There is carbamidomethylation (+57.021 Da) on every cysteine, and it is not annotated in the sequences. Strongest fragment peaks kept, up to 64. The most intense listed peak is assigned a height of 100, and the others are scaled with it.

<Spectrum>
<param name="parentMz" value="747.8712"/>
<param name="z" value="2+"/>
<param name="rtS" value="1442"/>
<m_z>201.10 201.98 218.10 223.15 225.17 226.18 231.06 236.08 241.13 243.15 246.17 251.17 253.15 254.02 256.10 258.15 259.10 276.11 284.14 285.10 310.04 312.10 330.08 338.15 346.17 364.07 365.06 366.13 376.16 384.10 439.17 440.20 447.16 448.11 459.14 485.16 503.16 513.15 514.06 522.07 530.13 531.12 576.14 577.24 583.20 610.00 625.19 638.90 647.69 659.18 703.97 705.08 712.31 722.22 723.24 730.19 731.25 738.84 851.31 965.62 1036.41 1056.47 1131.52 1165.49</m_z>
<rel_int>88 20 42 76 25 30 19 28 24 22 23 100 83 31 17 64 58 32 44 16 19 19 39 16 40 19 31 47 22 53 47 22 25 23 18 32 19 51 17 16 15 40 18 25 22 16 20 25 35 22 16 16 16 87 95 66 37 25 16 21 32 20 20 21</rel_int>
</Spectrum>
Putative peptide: HLIETIEHCSQK
Confidence: 0.90
Could also be: none
Modifications: only the fixed ones | Elemental formula: C63H103N19O21S | Precursor error: -1.2 ppm | Bond coverage: 4 of 11 | Measured neutral mass: 1493.728 Da
What each peak is:
522.07	y4+
659.18	y5+
1131.52	y9+
251.17	b2+
364.07	b3+
346.17	b3-H2O+
576.14	b5-H2O+
223.15	a2+
738.84	prec-H2O++

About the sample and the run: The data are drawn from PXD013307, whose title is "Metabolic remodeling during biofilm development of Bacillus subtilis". Sample source (organism): Bacillus subtilis subsp. subtilis NCIB 3610 = ATCC 6051 = DSM 10. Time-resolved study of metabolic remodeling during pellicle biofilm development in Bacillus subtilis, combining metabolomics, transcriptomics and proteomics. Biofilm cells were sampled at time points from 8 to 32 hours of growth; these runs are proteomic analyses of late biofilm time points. Experimental condition: strain: NCIB 3610; material: pellicle biofilm cells; time: 28 h. The proteins were cleaved with trypsin. The spectra were recorded with HCD fragmentation. Fragment m/z values are accurate only to about 0.5.